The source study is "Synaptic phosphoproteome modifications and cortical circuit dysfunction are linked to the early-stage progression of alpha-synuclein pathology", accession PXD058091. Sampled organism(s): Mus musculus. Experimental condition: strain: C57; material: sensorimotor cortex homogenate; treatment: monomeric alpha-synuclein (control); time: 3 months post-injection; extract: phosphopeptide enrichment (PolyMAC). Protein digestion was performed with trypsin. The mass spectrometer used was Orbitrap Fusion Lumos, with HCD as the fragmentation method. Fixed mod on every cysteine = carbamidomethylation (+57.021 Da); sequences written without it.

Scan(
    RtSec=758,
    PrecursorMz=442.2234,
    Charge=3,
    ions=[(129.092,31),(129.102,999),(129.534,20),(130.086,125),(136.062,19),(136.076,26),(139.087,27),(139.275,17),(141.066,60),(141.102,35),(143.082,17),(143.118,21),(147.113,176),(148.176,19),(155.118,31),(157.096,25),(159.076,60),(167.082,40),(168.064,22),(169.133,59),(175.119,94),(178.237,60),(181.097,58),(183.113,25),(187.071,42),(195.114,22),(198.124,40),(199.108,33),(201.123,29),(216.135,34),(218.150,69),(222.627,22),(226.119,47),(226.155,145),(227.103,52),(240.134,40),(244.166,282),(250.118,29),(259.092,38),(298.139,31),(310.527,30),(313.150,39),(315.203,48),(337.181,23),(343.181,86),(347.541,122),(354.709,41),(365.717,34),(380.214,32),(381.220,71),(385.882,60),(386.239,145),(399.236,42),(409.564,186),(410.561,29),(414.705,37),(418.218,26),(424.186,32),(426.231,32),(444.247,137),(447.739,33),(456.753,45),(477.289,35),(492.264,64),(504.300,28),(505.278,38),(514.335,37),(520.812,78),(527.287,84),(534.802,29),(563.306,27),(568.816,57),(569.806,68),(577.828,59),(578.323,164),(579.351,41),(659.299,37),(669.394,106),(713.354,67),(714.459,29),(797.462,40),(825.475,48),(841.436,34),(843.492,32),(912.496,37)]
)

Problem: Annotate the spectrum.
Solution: 129.102 -> y1-H2O, 244.166 -> y2, 409.564 -> precursor-H3PO4³⁺, 147.113 -> y1, 578.323 -> y11-H3PO4²⁺, 226.155 -> y2-H2O, 386.239 -> y4, 130.086 -> y1-NH3, 520.812 -> y10-H3PO4²⁺, 713.354 -> b7-H3PO4, 492.264 -> b10-H3PO4²⁺, 159.076 -> a2, 315.203 -> y3, 825.475 -> y8-H2O, 187.071 -> b2, 240.134 -> int. AAP, 514.335 -> y5, 477.289 -> y9-H2O²⁺, 841.436 -> b8-H3PO4, 843.492 -> y8, 714.459 -> y7

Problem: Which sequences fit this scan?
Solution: ADS(+79.97)KESLKAAPK [85%]; alternatively ADSKES(+79.97)LKAAPK [15%]
The site of the modification is ambiguous.

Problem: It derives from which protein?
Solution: Microtubule-associated protein 1A (Map1a, Q9QYR6), residues 317 to 328.

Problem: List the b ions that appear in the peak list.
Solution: b2.

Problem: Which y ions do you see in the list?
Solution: y1, y2, y3, y4, y5, y7 and y8.